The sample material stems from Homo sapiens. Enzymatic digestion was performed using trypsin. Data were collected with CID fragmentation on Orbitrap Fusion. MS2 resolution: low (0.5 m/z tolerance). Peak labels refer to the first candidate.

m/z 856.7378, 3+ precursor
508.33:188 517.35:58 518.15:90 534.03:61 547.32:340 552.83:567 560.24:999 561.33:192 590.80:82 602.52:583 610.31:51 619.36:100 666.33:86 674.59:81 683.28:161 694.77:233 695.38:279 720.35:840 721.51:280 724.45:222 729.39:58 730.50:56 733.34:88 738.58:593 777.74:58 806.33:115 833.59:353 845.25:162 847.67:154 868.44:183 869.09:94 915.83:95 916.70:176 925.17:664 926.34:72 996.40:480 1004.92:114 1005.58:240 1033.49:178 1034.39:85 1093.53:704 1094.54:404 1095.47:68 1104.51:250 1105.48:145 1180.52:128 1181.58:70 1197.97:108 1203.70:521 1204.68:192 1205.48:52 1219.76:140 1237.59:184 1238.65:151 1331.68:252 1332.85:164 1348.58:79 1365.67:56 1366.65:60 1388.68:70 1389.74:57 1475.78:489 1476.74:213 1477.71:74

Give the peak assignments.
560.24 y4, 720.35 y5, 1093.53 y8, 925.17 b14++, 738.58 b11++, 602.52 b8++, 552.83 b7++, 1203.70 b8, 1475.78 b11, 996.40 y7, 1094.54 y8 13C, 833.59 y6, 547.32 y8++, 721.51 y5 13C, 1331.68 b9, 1104.51 b7, 694.77 b10++, 1476.74 b11 13C, 561.33 y4 13C, 1204.68 b8 13C, 1237.59 y10, 868.44 b13++, 1033.49 b6 or y17++, 1332.85 b9 13C, 683.28 y11++, 1238.65 y10 13C, 1105.48 b7 13C, 1180.52 y9, 1004.92 b15++, 1197.97 b18++, 619.36 y10++, 666.33 b9++, 590.80 y9++, 1348.58 y11-NH3, 1181.58 y9 13C, 1388.68 b10, 1366.65 y11 13C, 517.35 b6++, 1389.74 b10 13C, 1365.67 y11, 610.31 y10-H2O++

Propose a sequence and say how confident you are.
[TMT6plex]-C[Carbamidomethyl]LNETWAVQGSPYLC[Carbamidomethyl]PQC[Carbamidomethyl]R
Estimated confidence: 0.99